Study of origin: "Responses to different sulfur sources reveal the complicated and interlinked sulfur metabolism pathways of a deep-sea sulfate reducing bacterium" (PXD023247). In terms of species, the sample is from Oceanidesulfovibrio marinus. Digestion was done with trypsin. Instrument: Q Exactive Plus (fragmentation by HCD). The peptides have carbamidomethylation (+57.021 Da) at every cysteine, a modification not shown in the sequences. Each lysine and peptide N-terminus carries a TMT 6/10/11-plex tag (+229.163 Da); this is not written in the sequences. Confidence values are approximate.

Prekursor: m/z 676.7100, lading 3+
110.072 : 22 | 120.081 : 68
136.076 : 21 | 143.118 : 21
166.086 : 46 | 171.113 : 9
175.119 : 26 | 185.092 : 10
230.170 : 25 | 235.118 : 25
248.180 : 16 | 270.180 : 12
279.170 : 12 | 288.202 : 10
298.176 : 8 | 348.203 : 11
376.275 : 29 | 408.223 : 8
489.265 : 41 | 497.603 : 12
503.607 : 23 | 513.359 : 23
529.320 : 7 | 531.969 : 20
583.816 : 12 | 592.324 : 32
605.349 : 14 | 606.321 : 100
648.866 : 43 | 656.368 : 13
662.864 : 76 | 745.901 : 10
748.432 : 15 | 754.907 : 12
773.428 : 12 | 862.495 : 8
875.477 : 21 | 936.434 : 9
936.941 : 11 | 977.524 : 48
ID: VIAPHDDPHIPSIAGIF (confidence 99%)
Elemental formula: C92[13C]4H147N22[15N]O25
Mass error: +1.9 ppm
Intensity explained: 65%
Observed mass: 2027.108 Da
Fragment matches: imm H (110.072), imm F (120.081), internal-GI-CO (143.118), y_1 (166.086), internal-GI (171.113), internal-PS (185.092), whole tag (230.170), internal-PH (235.118), y_2 (279.170), internal-IPS (298.176), internal-PHI (348.203), b_7^2 (489.265), b_3 (513.359), y_11^2 (583.816), b_9^2 (606.321), b_10^2 (662.864), b_12-H2O^2 (745.901), b_12^2 (754.907), b_6 (862.495), b_15^2 (875.477), b_7 (977.524)